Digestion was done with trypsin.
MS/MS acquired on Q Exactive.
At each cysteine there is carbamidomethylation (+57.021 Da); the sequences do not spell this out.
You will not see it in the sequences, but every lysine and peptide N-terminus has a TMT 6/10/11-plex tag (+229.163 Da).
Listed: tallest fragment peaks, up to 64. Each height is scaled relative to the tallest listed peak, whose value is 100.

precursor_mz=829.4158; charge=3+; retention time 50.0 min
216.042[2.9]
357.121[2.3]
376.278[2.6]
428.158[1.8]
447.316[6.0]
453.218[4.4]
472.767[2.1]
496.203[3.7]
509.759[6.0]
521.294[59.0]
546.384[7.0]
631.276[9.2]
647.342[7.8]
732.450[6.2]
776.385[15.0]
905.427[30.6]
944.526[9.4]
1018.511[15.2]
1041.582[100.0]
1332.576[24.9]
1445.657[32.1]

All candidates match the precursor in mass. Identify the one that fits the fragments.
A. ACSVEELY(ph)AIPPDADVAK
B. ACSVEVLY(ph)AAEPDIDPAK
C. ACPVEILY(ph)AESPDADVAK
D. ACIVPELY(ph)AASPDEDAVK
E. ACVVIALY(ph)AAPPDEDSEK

A, i.e. ACSVEELY(ph)AIPPDADVAK. Compare the matched b and y ions: 14 for A, 4 for B, 6 for C, 2 for D and 1 for E.

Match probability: 0.99
Identified fragments:
y1: 376.278
y2: 447.316
y3: 546.384
y5: 732.450
y7: 944.526
y7++: 472.767
y8: 1041.582
y8++: 521.294
b4: 647.342
b5: 776.385
b6: 905.427
b7: 1018.511
b9: 1332.576
b10: 1445.657
internal-LY(ph): 357.121
internal-LY(ph)A: 428.158
internal-PPDAD: 496.203
immonium Y(ph): 216.042